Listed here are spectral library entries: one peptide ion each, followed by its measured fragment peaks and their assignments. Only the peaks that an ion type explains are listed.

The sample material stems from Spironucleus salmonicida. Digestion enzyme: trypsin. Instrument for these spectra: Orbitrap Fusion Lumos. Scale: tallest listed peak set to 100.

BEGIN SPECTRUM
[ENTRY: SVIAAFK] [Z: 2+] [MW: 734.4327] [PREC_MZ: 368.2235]
# mz	RA	annotation
120.080	16.6	imm. F
129.102	10.8	y1-H2O
147.112	13.3	y1
159.112	100.0	a2
185.128	15.1	IA internal
187.107	23.6	b2
256.164	34.0	IAA internal
294.180	45.1	y2
365.216	29.2	y3
436.254	51.5	y4
549.337	98.6	y5
END SPECTRUM
Confidence: 98%

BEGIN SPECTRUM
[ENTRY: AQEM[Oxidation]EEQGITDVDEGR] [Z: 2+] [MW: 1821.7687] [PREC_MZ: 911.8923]
# mz	RA	annotation
200.102	11.5	b2
232.140	15.5	y2
277.085	16.3	EM[Oxidation] internal
329.146	12.7	b3
361.183	13.7	y3
476.209	45.3	y4
575.277	41.8	y5
690.303	16.3	y6
791.352	99.7	y7
961.457	100.0	y9
1089.510	39.3	y10
1347.606	16.0	y12
END SPECTRUM
Confidence: 99%

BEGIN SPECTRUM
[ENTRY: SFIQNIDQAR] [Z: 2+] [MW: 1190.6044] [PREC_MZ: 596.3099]
# mz	RA	annotation
120.080	3.8	imm. F
175.118	5.8	y1
207.112	51.2	a2
235.107	41.5	b2
242.149	5.2	IQ internal
374.213	24.1	y3
413.710	8.2	y7-H2O 2+
489.239	47.5	y4
602.322	9.1	y5
716.366	100.0	y6
826.413	10.8	y7-H2O
827.399	40.1	y7-NH3
844.424	80.3	y7
957.507	50.1	y8
END SPECTRUM
Confidence: 99%

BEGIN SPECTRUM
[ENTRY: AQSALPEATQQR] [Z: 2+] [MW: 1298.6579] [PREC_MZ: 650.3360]
# mz	RA	annotation
183.076	6.0	b2-NH3
200.103	11.7	b2
254.149	2.1	SAL-H2O internal
269.124	5.9	b3-H2O
272.160	5.3	SAL internal
287.134	4.9	b3
340.161	9.9	b4-H2O
341.145	2.1	b4-NH3
358.171	4.7	b4
415.211	6.9	y7 2+
443.260	2.8	a5
453.244	2.9	b5-H2O
471.257	3.3	b5
532.283	1.9	y4
603.320	8.3	y5
732.360	2.8	y6
811.404	2.0	y7-H2O
812.392	2.9	y7-NH3
829.414	100.0	y7
942.498	11.8	y8
1013.536	6.5	y9
1100.566	22.8	y10
END SPECTRUM
Confidence: 99%

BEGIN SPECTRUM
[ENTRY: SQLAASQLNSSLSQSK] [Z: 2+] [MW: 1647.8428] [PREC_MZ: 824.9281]
# mz	RA	annotation
216.097	73.0	b2
329.181	27.6	b3
400.218	13.7	b4
449.234	21.5	y4
850.427	64.3	y8
963.509	49.2	y9
1091.558	18.2	y10
1092.563	21.5	y10 isotope
1178.594	100.0	y11
1249.637	80.5	y12
1320.669	26.8	y13
1321.675	40.4	y13 isotope
END SPECTRUM
Confidence: 99%